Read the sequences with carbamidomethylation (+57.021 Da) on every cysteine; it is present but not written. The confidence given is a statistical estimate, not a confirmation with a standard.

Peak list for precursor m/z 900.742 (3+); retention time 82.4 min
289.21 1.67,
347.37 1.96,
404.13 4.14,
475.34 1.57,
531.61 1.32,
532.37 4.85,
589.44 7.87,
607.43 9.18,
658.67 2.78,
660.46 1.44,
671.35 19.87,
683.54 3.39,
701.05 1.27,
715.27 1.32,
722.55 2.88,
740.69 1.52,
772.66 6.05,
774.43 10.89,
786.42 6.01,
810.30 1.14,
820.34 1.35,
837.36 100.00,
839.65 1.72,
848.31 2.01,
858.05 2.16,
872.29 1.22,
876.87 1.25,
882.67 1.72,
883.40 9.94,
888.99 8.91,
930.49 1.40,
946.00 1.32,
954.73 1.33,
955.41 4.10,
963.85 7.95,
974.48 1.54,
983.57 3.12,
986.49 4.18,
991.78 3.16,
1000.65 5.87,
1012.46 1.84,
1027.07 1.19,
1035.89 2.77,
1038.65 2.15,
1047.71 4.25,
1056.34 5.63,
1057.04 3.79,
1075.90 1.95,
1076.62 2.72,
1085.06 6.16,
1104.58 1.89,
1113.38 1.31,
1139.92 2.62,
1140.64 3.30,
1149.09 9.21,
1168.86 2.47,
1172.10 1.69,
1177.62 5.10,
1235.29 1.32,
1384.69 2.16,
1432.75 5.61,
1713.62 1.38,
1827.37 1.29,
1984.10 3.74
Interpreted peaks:
404.13 y4
532.37 y6
589.44 y7
774.43 y10
1000.65 y26^2
1035.89 y27^2
986.49 b11
1384.69 b15
1984.10 b24
1085.06 b27^2
1149.09 b29^2
1177.62 b30^2
991.78 y26-18^2
683.54 b7-18
983.57 b24-18^2
1047.71 b26-18^2
1168.86 b30-18^2
Top hit: GWNTGNAGGGNGLDLGSGGAGGVGGAGGAGN[+0.9840]GR - 95%
Matched intensity: 25% | Bond coverage: 10 of 32 | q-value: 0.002 | Organism: Trichonephila clavipes | Observed mass: 2699.204 Da | Stretches of unproven order: G1-N6, G8-N11, G12-L15, G16-V23, G25-A26, G28-A29, N31-R33

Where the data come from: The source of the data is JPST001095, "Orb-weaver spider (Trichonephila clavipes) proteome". This sample is of Trichonephila clavipes origin. Proteins were subjected to digestion with trypsin. Analysis was carried out on LTQ Orbitrap. MS2 resolution: low (0.5 m/z tolerance).